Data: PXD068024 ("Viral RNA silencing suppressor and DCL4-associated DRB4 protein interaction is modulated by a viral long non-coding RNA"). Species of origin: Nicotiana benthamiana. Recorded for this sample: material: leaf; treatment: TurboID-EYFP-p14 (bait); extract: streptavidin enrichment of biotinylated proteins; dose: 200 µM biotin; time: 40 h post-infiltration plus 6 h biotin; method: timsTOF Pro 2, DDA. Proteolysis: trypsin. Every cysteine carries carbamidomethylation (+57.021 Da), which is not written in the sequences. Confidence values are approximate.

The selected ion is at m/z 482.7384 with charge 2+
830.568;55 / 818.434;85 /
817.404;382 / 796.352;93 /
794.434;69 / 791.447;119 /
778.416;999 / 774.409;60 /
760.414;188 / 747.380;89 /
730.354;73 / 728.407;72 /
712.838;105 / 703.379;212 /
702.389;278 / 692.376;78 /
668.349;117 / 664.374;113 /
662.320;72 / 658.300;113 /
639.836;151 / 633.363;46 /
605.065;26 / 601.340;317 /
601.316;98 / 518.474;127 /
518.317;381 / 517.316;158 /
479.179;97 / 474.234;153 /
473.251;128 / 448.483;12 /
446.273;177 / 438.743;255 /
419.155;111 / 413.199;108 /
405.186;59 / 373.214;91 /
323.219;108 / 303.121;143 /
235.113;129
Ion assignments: 373.214 [y3], 601.340 [y5], 702.389 [y6], 817.404 [y7], 479.179 [b4], 474.234 [precursor-17^2]
Proposed peptide: FDTDLTPR
How sure: 98%
Mods: none
Mass error: -4.1 ppm
Matched intensity: 21%
Bonds covered: 5 of 7
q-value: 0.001
Neutral mass: 963.462 Da
Residues the ladder does not order: T6-R8